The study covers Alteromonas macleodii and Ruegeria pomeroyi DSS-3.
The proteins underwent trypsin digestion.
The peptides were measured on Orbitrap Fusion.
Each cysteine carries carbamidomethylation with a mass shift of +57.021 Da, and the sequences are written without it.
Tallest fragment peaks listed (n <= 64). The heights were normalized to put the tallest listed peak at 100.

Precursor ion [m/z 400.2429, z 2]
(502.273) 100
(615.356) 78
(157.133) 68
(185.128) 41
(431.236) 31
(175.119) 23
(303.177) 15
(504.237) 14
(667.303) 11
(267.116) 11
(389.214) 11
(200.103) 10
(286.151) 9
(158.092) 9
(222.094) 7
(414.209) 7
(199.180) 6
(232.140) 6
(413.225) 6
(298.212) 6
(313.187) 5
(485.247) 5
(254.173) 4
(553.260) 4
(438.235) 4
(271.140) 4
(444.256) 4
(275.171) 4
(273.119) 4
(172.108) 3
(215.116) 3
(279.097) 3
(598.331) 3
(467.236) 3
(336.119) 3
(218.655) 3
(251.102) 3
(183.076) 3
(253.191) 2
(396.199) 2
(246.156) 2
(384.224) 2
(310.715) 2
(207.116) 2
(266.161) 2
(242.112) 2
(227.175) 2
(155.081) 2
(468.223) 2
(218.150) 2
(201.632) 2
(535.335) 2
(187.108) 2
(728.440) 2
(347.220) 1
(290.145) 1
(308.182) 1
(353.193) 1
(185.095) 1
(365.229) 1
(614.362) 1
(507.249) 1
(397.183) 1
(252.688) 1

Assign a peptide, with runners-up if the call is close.
1. ALIAQAGR: almost certain, 99%

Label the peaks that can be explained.
175.12 -> y1, 232.14 -> y2, 303.18 -> y3, 431.24 -> y4, 502.27 -> y5, 615.36 -> y6, 308.18 -> y6²⁺, 728.44 -> y7, 185.13 -> b2, 298.21 -> b3, 158.09 -> y1-NH3, 215.12 -> y2-NH3, 286.15 -> y3-NH3, 413.23 -> y4-H2O, 414.21 -> y4-NH3, 485.25 -> y5-NH3, 598.33 -> y6-NH3, 157.13 -> a2, 172.11 -> int AQ-CO, 199.18 -> int LI-CO, 200.10 -> int AQ, 227.18 -> int LI, 271.14 -> int AQA, 313.19 -> int IAQ, 384.22 -> int IAQA
Probable second peptide in the scan: HKVVAIDYGAK (3+), giving 218.15 -> y2, 266.16 -> b2, 275.17 -> y3, 365.23 -> b3, 438.24 -> y4, 535.34 -> b5, 553.26 -> y5